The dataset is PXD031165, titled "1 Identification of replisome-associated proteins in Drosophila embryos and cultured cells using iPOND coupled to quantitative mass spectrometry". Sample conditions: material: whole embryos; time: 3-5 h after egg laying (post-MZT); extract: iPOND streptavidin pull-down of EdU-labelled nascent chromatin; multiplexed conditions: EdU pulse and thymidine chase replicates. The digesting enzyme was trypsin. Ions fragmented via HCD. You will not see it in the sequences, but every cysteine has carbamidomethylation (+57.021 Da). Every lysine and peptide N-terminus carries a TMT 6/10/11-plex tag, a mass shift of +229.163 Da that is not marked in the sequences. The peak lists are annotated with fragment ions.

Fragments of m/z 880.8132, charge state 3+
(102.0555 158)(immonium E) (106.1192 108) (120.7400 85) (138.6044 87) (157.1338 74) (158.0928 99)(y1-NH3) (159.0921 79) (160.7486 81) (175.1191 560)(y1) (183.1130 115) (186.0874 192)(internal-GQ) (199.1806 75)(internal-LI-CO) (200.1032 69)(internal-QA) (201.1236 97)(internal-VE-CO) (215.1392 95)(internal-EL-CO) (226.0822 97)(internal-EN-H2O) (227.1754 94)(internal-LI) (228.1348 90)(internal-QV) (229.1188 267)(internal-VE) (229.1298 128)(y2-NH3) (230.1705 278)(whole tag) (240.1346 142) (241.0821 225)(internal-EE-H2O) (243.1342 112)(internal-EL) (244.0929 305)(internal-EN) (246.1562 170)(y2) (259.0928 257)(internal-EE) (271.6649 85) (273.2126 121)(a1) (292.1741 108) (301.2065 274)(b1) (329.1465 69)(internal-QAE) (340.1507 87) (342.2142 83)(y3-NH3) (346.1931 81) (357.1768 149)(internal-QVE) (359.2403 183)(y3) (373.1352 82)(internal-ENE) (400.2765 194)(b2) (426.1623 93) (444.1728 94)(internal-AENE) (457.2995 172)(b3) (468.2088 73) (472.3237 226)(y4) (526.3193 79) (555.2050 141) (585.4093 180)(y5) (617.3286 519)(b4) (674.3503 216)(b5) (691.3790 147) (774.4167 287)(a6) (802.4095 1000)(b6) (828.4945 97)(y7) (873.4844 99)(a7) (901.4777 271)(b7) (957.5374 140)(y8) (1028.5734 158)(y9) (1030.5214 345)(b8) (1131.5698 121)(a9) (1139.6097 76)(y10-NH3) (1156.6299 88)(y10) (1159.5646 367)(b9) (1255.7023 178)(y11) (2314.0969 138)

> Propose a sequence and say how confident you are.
{"AVGCGQVEELIVQAENELILAR": "firm"}

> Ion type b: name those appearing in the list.
b1, b2, b3, b4, b5, b6, b7, b8 and b9.

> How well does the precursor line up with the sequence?
m/z calculated: 880.8125. Resulting error: +0.8 ppm.

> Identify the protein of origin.
NADH dehydrogenase (Ubiquinone) 13 kDa B subunit (ND-13B, Q9VTB4), residues 71 to 92.